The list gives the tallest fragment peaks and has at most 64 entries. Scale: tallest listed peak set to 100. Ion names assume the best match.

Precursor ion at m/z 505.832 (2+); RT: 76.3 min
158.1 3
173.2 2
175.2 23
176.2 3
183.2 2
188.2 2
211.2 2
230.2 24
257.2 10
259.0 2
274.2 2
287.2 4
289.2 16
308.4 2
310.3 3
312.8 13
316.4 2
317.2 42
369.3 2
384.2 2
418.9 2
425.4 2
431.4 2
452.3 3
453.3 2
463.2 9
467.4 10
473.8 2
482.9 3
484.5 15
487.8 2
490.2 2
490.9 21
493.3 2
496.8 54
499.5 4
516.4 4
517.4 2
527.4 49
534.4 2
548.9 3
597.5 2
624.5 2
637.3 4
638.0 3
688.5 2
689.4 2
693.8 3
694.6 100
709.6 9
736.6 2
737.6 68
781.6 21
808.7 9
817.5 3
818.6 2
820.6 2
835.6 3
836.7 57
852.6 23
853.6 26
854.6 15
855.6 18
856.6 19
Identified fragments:
y(1)	175.2
y(2)-NH3	257.2
y(2)	274.2
a(1)	289.2
b(1)	317.2
y(3)-H2O	369.3
y(4)-NH3	467.4
y(4)	484.5
precursor-H2O²⁺	496.8
a(3)	499.5
b(3)	527.4
b(4)	624.5
y(6)	694.6
a(5)	709.6
b(5)	737.6
a(6)	808.7
b(6)	836.7
What it could be:
1. [TMT6plex]-SPLPIVR (high)
Modified residues: a TMT 6/10/11-plex tag on the N-terminus; Cleavages seen: 5 of 6; Protein's organism: Homo sapiens; Residues whose order the peaks leave open: P2-L3

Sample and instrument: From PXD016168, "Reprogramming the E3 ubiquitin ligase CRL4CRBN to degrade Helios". Species sampled: Homo sapiens. Sample details: run type: fraction series; strain: Jurkat; material: cells; health: T-cell acute lymphoblastic leukemia cell line; time: 4 hours; tmt channels: vehicle (DMSO) x3, ALV1 1 µM, ALV2 1 µM; fraction: 13. The proteins underwent trypsin digestion. Fragmentation: CID; instrument: Orbitrap Fusion Lumos. Fragments were measured at unit resolution, so match them within 0.5 m/z.